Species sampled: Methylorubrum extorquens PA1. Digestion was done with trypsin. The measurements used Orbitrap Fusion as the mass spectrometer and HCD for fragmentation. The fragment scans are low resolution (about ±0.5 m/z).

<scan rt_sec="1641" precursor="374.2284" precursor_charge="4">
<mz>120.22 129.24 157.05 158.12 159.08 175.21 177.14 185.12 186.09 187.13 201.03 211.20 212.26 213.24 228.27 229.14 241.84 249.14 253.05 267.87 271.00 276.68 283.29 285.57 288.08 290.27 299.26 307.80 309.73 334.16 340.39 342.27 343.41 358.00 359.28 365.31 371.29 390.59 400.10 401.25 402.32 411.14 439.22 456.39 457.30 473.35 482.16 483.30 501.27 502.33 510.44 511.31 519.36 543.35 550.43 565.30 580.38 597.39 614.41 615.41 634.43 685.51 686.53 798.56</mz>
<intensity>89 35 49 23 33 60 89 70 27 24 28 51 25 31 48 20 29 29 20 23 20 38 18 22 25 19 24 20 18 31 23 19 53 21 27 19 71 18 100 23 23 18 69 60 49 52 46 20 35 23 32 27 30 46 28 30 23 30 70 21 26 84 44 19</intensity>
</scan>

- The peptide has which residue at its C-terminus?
  Arginine, symbol R.

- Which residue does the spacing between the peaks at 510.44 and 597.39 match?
  Measured gap 86.95 versus residue mass 87.03: a match to serine (S).

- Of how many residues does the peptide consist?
  It contains 14 residues.

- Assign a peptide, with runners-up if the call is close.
  ARPNASVIALTPKR
Probability correct: 99%
Lower-ranked matches: nothing close

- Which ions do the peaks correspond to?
  y(7)²⁺ or y(3) = 400.10 | y(6) = 685.51 | y(5) = 614.41 | b(4) = 439.22 | y(1) = 175.21 | y(6)²⁺ = 343.41 | y(1)-H2O = 157.05 | b(2) = 228.27 | y(6)+i = 686.53 | y(4) = 501.27 | b(5) = 510.44 | b(6) = 597.39 | b(6)²⁺ = 299.26 | b(6)-NH3 = 580.38 | y(5)+i = 615.41 | y(5)²⁺ = 307.80 | y(7) = 798.56